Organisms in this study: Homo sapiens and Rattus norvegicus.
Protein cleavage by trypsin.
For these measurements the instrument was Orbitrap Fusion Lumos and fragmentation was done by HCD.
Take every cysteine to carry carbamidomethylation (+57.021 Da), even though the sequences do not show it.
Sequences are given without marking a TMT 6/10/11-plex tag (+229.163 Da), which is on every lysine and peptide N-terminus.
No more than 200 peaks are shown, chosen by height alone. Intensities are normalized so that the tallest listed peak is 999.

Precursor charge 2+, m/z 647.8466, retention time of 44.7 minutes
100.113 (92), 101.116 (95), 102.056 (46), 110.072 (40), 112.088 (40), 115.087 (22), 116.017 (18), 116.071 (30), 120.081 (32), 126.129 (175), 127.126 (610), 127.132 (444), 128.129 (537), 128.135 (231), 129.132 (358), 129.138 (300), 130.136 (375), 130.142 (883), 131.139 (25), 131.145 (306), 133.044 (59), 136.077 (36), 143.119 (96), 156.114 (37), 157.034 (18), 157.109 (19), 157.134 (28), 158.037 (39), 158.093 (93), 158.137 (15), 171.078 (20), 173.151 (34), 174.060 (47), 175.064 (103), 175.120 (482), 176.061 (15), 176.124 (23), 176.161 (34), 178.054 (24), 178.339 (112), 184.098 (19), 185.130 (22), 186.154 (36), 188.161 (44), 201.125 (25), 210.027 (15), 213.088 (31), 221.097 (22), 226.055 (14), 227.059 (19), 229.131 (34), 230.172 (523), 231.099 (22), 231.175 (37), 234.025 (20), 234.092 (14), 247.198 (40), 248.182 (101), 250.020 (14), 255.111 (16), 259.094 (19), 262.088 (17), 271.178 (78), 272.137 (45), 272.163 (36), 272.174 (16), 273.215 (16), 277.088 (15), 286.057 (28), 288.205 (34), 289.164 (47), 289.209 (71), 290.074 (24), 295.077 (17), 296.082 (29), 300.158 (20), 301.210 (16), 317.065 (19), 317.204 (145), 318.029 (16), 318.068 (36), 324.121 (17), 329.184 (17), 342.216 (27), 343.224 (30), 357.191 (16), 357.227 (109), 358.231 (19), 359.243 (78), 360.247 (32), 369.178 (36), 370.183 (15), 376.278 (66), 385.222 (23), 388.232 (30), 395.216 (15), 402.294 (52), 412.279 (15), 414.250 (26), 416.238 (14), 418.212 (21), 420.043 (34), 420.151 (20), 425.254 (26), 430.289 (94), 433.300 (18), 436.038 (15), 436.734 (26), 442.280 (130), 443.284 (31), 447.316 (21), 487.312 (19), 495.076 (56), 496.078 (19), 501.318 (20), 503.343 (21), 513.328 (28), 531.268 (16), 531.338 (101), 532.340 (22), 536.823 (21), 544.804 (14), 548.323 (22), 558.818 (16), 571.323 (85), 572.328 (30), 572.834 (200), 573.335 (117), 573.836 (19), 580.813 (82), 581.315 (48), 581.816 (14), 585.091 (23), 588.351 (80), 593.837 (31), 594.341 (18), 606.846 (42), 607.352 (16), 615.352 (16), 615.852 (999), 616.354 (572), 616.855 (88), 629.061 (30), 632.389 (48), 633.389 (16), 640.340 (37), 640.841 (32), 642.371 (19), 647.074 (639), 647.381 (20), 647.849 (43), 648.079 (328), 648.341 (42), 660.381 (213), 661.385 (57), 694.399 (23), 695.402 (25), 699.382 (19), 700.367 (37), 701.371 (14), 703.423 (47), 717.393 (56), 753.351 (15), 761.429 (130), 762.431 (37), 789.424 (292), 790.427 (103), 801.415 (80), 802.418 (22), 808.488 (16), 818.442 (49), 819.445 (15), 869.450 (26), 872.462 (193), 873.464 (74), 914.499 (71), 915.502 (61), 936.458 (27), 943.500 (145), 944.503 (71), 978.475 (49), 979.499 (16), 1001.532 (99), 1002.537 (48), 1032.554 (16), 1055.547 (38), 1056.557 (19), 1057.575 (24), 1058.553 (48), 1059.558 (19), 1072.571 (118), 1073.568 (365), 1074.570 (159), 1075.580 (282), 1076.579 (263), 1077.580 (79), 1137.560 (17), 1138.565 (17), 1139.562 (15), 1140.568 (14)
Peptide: SLTEEM(ox)ALR (confidence 0.99)
Mods: oxidation on M6; Precursor mass error: -1.2 ppm; Backbone bonds with an ion: 8 of 8; Organism: Homo sapiens; Observed mass: 1293.679 Da; Residues the ladder does not order: none
Assigned peaks:
615.852,precursor-CH4SO²⁺
130.142,tag reporter
127.126,tag reporter
616.354,precursor-CH4SO²⁺ M+1
128.129,tag reporter
230.172,whole tag
175.120,y1
127.132,tag reporter
130.136,tag reporter
129.132,tag reporter
131.145,tag reporter
129.138,tag reporter
789.424,b5
128.135,tag reporter
660.381,b4
872.462,b6-CH4SO
126.129,tag reporter
943.500,b7-CH4SO
317.204,b1
761.429,a5
442.280,y4-CH4SO
790.427,b5 M+1
531.338,b3
430.289,b2
158.093,y1-NH3
616.855,precursor-CH4SO²⁺ M+2
571.323,y5-CH4SO
801.415,y7-CH4SO
359.243,y3
271.178,y2-NH3
873.464,b6-CH4SO M+1
289.209,a1
914.499,y8-CH4SO
944.503,b7-CH4SO M+1
915.502,y8-CH4SO M+1
661.385,b4 M+1
402.294,a2
632.389,a4
102.056,imm(E)
647.849,precursor²⁺
112.088,imm(R-NH3)
700.367,y6-CH4SO
762.431,a5 M+1
231.175,whole tag M+1
288.205,y2
360.247,y3 M+1
443.284,y4-CH4SO M+1
572.328,y5-CH4SO M+1
513.328,b3-H2O
936.458,b6
342.216,y3-NH3
131.139,tag reporter
176.124,y1 M+1
802.418,y7-CH4SO M+1
532.340,b3 M+1
503.343,a3
157.109,y1-H2O
642.371,b4-H2O
633.389,a4 M+1
412.279,b2-H2O
701.371,y6-CH4SO M+1